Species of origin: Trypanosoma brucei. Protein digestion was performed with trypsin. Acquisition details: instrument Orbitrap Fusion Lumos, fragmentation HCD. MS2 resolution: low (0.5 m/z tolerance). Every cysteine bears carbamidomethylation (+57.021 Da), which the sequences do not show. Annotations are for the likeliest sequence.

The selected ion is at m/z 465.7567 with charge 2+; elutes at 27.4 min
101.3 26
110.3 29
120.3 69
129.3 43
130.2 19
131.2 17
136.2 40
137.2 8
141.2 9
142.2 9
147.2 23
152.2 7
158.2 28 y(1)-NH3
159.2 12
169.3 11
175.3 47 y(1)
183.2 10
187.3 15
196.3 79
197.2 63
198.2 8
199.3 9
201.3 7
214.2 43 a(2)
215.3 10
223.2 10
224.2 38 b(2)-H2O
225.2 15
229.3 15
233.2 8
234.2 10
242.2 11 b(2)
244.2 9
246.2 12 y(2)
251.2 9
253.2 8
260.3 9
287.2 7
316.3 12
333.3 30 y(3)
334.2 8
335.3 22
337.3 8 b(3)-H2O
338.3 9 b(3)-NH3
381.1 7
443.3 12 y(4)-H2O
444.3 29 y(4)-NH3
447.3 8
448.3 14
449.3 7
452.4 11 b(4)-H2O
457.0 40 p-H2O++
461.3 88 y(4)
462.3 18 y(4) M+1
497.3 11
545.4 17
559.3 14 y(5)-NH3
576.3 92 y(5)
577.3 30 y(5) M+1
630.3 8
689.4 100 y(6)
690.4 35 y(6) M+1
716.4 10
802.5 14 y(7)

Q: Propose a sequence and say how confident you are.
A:
  QLLDQSAR (prob. 0.99)

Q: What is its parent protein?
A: Trichohyalin (Tb07.13M20.220, Q57YC0), residues 237 to 244.

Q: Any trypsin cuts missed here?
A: Zero.